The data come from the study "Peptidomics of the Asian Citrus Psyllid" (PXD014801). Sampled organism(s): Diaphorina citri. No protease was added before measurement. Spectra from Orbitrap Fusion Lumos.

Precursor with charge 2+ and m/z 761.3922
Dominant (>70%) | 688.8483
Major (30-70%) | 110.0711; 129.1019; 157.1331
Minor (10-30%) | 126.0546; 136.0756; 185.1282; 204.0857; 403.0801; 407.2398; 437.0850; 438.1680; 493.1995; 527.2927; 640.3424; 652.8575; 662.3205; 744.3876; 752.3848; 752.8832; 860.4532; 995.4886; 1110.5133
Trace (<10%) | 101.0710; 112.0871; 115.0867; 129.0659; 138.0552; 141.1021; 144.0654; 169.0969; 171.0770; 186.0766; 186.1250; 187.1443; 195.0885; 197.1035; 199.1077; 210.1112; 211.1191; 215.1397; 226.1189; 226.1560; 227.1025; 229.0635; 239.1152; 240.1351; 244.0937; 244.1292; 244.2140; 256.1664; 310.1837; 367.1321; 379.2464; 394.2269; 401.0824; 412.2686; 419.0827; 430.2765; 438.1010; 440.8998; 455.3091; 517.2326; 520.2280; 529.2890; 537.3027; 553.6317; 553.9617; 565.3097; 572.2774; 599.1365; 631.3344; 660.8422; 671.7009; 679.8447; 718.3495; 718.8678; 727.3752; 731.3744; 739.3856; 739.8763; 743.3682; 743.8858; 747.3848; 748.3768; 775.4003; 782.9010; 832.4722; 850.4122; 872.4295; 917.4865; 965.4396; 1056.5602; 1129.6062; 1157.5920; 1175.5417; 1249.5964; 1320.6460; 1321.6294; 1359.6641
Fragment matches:
y(6): 662.3205
y(7): 775.4003
y(9): 995.4886
y(10): 1110.5133
b(2): 185.1282
b(3): 256.1664
b(4): 412.2686
b(5): 527.2927
b(7): 747.3848
b(8): 860.4532
b(9): 917.4865
b(10)(2+): 537.3027
b(12)(2+): 631.3344
b(13)(2+): 688.8483
y(1)-NH3: 129.0659
y(2)-NH3: 244.0937
y(11)-NH3: 1249.5964
y(12)-NH3: 1320.6460
b(10)-NH3: 1056.5602
b(11)-NH3: 1157.5920
b(13)-NH3: 1359.6641
b(13)-H2O(2+): 679.8447
a(2): 157.1331
p-H2O(2+): 752.3848
p-NH3(2+): 752.8832
imm Q: 101.0710
imm R-NH3: 112.0871
imm Y: 136.0756
Peptide: ALARDGYLGRTSDQ-[-0.9840] (0.99)
PTMs: amidation on the C-terminus | Molecular formula: C63H104N22O22 | Precursor mass error: +0.2 ppm | Neutral mass: 1520.770 Da | Order not fixed by the main ion series: A1-L2, G6-Y7, T11-S12